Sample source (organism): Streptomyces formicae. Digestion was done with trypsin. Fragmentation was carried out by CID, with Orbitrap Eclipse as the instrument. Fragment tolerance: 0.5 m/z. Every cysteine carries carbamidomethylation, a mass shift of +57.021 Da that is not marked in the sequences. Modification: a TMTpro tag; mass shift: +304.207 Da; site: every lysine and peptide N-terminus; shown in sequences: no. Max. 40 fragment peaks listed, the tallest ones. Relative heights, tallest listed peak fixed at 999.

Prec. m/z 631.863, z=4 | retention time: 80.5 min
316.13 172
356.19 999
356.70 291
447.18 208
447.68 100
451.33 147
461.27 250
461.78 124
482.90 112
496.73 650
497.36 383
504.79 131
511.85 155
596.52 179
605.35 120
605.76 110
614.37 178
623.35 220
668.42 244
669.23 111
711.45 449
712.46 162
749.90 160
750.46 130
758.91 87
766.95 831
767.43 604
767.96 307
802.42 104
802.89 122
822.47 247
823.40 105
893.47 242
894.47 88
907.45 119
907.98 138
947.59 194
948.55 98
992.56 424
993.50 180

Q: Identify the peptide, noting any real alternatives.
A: EAYPAGVPVQTVSPLPYK (0.99)

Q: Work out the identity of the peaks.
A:
| m/z | ion |
|---|---|
| 451.33 | y1 |
| 614.37 | y2 |
| 711.45 | y3 |
| 356.19 | y3 2+ |
| 461.27 | y5 2+ |
| 504.79 | y6 2+ |
| 766.95 | y11 2+ |
| 668.42 | b3 |
| 893.47 | b6 |
| 992.56 | b7 |
| 758.91 | b12 2+ |
| 802.42 | b13 2+ |
| 907.98 | b15 2+ |
| 749.90 | b12-H2O 2+ |
| 669.23 | b3 13C |
| 712.46 | y3 13C |
| 894.47 | b6 13C |
| 993.50 | b7 13C |

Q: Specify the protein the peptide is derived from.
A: N-acetylmuramoyl-L-alanine amidase (KY5_7686c, A0A291QMJ0), residues 585 to 602.

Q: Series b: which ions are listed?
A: b3, b6, b7, b12, b13 and b15.

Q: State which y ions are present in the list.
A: y1, y2, y3, y5, y6 and y11.